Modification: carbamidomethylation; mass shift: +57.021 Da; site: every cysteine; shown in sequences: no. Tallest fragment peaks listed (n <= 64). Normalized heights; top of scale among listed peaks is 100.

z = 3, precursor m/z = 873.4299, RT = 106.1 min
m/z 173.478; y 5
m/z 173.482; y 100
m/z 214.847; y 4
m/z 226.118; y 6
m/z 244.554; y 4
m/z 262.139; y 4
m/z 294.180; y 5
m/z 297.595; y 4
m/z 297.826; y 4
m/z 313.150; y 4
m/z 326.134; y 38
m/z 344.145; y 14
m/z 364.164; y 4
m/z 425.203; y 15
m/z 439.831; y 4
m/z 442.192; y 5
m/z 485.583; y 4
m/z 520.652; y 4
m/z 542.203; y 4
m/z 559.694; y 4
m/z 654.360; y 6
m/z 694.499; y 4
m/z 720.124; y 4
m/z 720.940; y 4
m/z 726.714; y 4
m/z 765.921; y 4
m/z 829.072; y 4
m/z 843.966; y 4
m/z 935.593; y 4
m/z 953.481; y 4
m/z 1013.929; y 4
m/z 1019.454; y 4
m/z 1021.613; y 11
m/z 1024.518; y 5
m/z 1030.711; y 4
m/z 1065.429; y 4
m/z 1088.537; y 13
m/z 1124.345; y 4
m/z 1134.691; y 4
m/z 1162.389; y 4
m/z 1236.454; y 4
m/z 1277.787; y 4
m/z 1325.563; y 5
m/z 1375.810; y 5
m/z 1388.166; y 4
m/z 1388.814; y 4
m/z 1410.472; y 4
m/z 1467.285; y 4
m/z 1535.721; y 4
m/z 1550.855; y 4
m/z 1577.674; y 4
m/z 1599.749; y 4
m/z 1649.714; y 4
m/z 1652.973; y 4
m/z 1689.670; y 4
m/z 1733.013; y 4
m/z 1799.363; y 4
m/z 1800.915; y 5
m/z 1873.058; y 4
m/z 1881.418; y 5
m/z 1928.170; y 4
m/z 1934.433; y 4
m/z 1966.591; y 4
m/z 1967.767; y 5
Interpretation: [+42.0106]-AETVPQSEPISADQVANNAGGFVFK - 90%
Mods: acetylation on the N-terminus | Calculated mass: 2617.2660 Da | Mass error: +0.7 ppm | From protein: TROVE domain-containing protein (CHLRE_17g725750v5, A0A2K3CQL0) | Location: 2-26 | Taxon: Chlamydomonas reinhardtii | Order taken from the database: A1-T3, P5-V15, N17-A19, G20-V23, F24-K25
Ion assignments:
326.13 → b3-H2O
425.20 → b4-H2O
344.15 → b3
1088.54 → y21++
654.36 → y6
442.19 → int(PQSE)
294.18 → y2
1024.52 → y10
953.48 → y9
313.15 → int(PQS)

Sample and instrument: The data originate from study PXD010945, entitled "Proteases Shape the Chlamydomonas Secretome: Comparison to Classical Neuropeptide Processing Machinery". The specimen is from Chlamydomonas reinhardtii. Recorded for this sample: material: soluble secretome of mating gametes; extract: SDS-PAGE gel slice, tryptic digest. The proteins underwent trypsin digestion. The measurements used Orbitrap Fusion as the mass spectrometer and HCD for fragmentation.